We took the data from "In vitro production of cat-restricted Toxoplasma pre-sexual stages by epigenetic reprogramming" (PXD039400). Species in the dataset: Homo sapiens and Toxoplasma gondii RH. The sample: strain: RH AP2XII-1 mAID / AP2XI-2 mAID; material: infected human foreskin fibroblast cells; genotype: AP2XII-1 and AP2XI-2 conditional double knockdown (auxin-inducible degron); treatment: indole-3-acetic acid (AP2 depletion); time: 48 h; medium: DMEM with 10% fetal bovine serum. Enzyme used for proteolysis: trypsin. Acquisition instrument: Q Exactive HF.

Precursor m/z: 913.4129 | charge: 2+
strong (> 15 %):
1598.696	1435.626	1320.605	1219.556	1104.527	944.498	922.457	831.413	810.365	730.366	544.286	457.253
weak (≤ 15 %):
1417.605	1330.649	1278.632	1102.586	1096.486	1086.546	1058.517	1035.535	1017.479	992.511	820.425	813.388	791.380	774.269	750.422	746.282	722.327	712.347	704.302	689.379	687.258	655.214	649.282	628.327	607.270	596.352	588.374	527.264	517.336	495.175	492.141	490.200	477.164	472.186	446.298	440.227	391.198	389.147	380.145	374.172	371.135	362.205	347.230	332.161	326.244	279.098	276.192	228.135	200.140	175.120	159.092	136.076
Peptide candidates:
* NLYDTDC[Carbamidomethyl]ITWSPQGR (prob. 99%)
PTMs: carbamidomethylation on C7; Molecular formula: C78H116N22O27S; Calculated monoisotopic mass: 1824.8101 Da; Precursor mass error: +0.6 ppm; Intensity explained: 76%; Cleavages seen: 11 of 14; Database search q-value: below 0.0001; Residues the ladder does not order: N1-L2, P12-G14
Peak labels:
ion	m/z
imm Y	136.076
imm W	159.092
y1	175.120
a2	200.140
b2	228.135
YD internal	279.098
b3-NH3	374.172
YDT internal	380.145
b3	391.198
y4-NH3	440.227
y4	457.253
TDC[Carbamidomethyl]I internal	490.200
DTDC[Carbamidomethyl] internal	492.141
YDTD internal	495.175
y5-NH3	527.264
y5	544.286
b5	607.270
y6	730.366
y7	831.413
y8	944.498
y9	1104.527
y10	1219.556
y11	1320.605
y12	1435.626
y13	1598.696
Likely also present: DSWC[Carbamidomethyl]SAQATMGDAVSIK (2+), giving y3 347.230, b3 389.147, y4 446.298, y5 517.336, y8 820.425, y10 992.511, y13 1278.632